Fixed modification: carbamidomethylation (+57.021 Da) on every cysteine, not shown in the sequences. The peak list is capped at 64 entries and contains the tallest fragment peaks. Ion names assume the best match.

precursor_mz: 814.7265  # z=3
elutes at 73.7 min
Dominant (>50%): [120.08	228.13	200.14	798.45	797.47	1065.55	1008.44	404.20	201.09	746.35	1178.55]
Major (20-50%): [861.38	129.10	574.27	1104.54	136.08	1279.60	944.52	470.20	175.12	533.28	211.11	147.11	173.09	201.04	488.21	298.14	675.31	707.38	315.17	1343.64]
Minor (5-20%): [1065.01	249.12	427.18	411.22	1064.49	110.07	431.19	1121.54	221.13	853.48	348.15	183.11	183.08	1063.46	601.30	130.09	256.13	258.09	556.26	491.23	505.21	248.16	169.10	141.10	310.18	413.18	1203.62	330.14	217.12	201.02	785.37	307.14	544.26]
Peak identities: y1 +K 147.11; y2 +T 248.16; y3 +Y 411.22; y7 853.48; y9 +PD 1065.55; y9^2 533.28; y11 +YD 1343.64; y19^2 1064.49; b2 +NL 228.13; b3 +S 315.17; y1-H2O 129.10; y1-NH3 130.09; b2-NH3 211.11; b3-NH3 298.14; a2 200.14; internal-SPA 256.13; Y immonium 136.08
Proposed sequence: NLSPAEESTGLYDPDTNKVYTK
Match confidence: fairly confident, 90%
Molecular formula: C106H164N26O40 | Theoretical neutral mass: 2441.1598 Da | Precursor error: -0.9 ppm | Share of listed intensity explained: 30% | Bonds covered: 8 of 21 | Protein match: Moesin/ezrin/radixin homolog 1 (GEV33_008956, A0A8J6LA58) | Protein positions: 1607-1628

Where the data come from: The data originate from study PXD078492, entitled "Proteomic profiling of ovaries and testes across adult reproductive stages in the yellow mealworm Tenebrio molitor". organism=Tenebrio molitor. Gonad proteins digested to peptides; EASY-nLC 1200 with C18 trap and 15 cm analytical column, 120-min gradient, Q Exactive HF, data-dependent acquisition. Experimental condition: material: ovary; time: 1 days post-eclosion. Digested with trypsin. Measured on Q Exactive HF (HCD).